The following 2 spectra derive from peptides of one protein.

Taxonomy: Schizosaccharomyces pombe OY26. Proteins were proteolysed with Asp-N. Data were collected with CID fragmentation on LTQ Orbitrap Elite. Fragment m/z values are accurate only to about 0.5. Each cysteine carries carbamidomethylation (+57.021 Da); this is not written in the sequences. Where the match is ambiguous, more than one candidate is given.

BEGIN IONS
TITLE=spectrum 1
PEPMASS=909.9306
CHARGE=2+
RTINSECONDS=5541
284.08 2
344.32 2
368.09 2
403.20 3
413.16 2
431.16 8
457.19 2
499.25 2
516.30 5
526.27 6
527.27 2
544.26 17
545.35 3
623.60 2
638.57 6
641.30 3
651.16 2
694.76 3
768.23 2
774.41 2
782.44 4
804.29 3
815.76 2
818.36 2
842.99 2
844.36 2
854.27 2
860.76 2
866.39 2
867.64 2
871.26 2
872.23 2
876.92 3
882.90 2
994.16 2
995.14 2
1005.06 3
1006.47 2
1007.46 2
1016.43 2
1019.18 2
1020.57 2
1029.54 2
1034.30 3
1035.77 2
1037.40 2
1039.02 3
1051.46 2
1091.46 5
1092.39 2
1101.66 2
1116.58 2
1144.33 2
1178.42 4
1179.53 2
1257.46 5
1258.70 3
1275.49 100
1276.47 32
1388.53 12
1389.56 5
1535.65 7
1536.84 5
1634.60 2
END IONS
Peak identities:
| m/z | ion |
|---|---|
| 284.08 | b3 |
| 403.20 | a4 |
| 413.16 | b4-H2O |
| 431.16 | b4 |
| 516.30 | a5 |
| 544.26 | b5 |
| 545.35 | b5 M+1 |
| 694.76 | y12++ |
| 804.29 | y6 |
| 844.36 | b15++ |
| 1034.30 | y8 |
| 1091.46 | y9 |
| 1092.39 | y9 M+1 |
| 1257.46 | y11-H2O |
| 1275.49 | y11 |
| 1276.47 | y11 M+1 |
| 1388.53 | y12 |
| 1389.56 | y12 M+1 |
| 1535.65 | y13 |
| 1536.84 | y13 M+1 |
Potential peptides:
  SPVFLPSGETYDQEHL	0.99

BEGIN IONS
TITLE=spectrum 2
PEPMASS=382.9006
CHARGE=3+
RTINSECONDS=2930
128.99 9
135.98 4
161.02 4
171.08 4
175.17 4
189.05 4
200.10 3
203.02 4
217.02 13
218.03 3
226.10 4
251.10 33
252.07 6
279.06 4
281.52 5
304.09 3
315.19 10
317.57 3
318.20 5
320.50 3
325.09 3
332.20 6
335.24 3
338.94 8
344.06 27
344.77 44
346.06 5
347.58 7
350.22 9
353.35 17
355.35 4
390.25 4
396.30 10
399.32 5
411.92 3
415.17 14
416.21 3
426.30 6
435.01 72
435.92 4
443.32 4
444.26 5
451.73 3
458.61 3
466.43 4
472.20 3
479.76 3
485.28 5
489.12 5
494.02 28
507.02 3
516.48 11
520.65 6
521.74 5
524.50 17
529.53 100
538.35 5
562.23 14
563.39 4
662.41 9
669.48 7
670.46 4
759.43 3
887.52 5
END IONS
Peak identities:
| m/z | ion |
|---|---|
| 135.98 | immonium Y |
| 251.10 | a2 |
| 279.06 | b2 |
| 315.19 | y3 |
| 335.24 | y6++ |
| 344.06 | b6-H2O++ or b6-NH3++ |
| 344.77 | y9+++ |
| 350.22 | b3 |
| 399.32 | y7++ |
| 435.01 | y8++ |
| 443.32 | y4 |
| 516.48 | y9++ |
| 529.53 | b9++ |
| 669.48 | y6 |
Potential peptides:
  DYAKLLKPKA	0.99

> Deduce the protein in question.
Phospho-2-dehydro-3-deoxyheptonate aldolase, tyrosine-inhibited (aro4, Q9UT09).

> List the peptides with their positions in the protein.
SPVFLPSGETYDQEHL (2-17), DYAKLLKPKA (83-92).

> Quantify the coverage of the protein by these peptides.
Of the 372 residues in the protein, the peptides cover 26, or 7%.